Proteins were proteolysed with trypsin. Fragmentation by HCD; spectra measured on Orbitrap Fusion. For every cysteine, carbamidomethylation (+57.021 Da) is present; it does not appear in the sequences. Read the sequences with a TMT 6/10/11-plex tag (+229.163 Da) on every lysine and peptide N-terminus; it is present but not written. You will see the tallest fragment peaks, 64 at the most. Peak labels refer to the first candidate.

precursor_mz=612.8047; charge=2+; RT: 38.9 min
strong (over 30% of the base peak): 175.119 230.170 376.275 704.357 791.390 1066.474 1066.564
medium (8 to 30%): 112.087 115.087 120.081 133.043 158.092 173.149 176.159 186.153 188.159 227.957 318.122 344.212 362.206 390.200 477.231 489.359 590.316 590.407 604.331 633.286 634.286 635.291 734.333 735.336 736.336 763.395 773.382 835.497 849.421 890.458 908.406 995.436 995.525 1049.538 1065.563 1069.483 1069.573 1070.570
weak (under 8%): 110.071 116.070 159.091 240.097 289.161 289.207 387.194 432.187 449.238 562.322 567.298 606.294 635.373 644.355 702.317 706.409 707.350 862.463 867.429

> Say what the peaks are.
{"y1": 175.12, "y5": 635.29, "y7": 908.41, "b2": 477.23, "b3": 590.32, "b4": 704.36, "b5": 791.39, "b6": 890.46, "y1-NH3": 158.09, "y2-NH3": 318.12, "b5-H2O": 773.38, "a1": 289.21, "a2": 449.24, "a3": 562.32, "a5": 763.40, "a6": 862.46, "imm. R-NH3": 112.09, "imm. C(cam)": 133.04, "cleaved tag": 230.17}

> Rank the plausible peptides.
SCLNSVCR (confidence 0.99)